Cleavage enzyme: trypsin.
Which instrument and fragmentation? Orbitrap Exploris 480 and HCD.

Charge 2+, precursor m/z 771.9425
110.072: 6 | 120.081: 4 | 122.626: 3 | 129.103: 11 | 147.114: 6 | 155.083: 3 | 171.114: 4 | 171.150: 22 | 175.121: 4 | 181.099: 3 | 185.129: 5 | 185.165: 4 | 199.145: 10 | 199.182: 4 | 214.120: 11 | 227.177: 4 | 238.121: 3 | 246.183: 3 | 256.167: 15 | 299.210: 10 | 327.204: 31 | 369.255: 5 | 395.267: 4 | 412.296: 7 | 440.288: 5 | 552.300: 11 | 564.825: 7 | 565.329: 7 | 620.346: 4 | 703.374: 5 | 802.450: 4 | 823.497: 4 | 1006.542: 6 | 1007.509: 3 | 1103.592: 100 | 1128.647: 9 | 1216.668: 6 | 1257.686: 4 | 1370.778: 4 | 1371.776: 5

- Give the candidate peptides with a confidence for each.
  * IAAALPGFVLEQTGR | 0.99

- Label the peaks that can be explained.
  1103.592 y10, 327.204 b4, 256.167 b3, 214.120 internal-AAA, 552.300 y10(2+), 299.210 a4, 412.296 a5, 1216.668 y11, 1006.542 y9, 185.129 b2, 703.374 y6, 440.288 b5, 120.081 imm(F), 802.450 y7, 175.121 y1, 155.083 internal-PG

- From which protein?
  Cob(I)yrinic acid a,c-diamide adenosyltransferase (DEACI_1920, A0A8S0XBI1), residues 50 to 64.

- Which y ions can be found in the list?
  y1, y6, y7, y9, y10 and y11.